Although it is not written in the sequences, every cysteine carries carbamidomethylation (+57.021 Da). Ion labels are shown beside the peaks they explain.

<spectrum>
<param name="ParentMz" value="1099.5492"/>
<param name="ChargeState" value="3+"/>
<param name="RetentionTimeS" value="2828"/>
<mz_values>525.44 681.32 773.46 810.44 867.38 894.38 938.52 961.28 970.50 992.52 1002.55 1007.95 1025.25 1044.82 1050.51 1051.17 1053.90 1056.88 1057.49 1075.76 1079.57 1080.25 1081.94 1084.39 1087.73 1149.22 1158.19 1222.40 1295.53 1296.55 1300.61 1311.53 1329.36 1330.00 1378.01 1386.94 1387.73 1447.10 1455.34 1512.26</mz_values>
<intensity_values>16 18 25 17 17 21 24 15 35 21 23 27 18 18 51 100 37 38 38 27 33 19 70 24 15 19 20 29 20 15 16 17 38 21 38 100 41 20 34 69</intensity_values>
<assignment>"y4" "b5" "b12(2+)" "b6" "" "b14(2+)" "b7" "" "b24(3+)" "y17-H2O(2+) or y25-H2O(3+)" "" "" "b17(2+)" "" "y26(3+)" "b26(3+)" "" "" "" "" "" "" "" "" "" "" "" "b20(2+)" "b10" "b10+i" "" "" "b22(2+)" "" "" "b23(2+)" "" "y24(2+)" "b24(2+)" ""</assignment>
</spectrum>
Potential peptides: {"FRTFEEKDIELHLESSSHQETLDHIQK": "very high, 99%"}
PTMs: none; Elemental formula: C144H222N40O49; Theoretical neutral mass: 3295.6109 Da; Matched intensity: 48%; Cleavages seen: 14 of 26; Taxon: Homo sapiens; Neutral mass: 3295.626 Da

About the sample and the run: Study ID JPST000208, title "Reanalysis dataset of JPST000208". The sample analysed here came from Homo sapiens. Experimental condition: material: cultured cells; health: colorectal cancer; mixed cell lines: SW480 (non-metastatic) and SW620 (metastatic). Cleavage enzyme: trypsin. Acquisition was done on LTQ Orbitrap Velos. Fragment masses are of low resolution, good to about 0.5 m/z.